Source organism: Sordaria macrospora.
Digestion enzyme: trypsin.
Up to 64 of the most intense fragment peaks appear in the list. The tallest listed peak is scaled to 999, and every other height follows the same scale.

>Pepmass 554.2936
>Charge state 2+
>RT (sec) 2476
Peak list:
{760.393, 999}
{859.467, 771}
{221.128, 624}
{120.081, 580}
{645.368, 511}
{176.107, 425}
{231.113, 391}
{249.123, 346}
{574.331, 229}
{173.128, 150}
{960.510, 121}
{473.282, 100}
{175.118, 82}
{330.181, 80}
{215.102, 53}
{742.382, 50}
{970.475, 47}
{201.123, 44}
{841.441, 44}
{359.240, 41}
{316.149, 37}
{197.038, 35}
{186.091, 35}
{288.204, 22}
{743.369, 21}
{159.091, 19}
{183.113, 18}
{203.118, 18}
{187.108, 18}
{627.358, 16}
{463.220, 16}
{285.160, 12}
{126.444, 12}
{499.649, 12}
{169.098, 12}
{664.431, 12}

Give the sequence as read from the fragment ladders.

At charge 2+, a precursor m/z of 554.2936 gives a neutral mass of 1106.573 Da.

Starting from water plus a proton (19.018), the y series reads from the C-terminus:
y1 175.118: +156.100 = R
y2 288.204: +113.086 = L/I
y3 359.240: +71.036 = A
y4 473.282: +114.042 = N
y5 574.331: +101.049 = T
y6 645.368: +71.037 = A
y7 760.393: +115.025 = D
y8 859.467: +99.074 = V
y9 960.510: +101.043 = T
What is left from the last y ion to MH+: 147.07 = F

Start at 1.007 (a proton) and follow the b series from the N-terminus:
b2 249.123: +248.116 = tentatively F + T, order unknown
b4 463.220: +214.097 = tentatively D + V, order unknown

So the match is FTVDATNALR, and its mass works out to 1106.572 Da. The steps do not tell L from I, so the letters chosen there are not shown by the ladders.

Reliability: confident
Fragment ions: [(760.393, "y7"), (859.467, "y8"), (221.128, "a2"), (120.081, "Imm-F"), (645.368, "y6"), (231.113, "b2-H2O"), (249.123, "b2"), (574.331, "y5"), (173.128, "internal TV-CO"), (960.510, "y9"), (473.282, "y4"), (175.118, "y1"), (330.181, "b3-H2O"), (215.102, "internal VD"), (742.382, "y7-H2O"), (201.123, "internal TV"), (359.240, "y3"), (316.149, "internal TVD"), (288.204, "y2"), (743.369, "y7-NH3"), (183.113, "internal TV-H2O"), (187.108, "internal VD-CO"), (627.358, "y6-H2O"), (463.220, "b4")]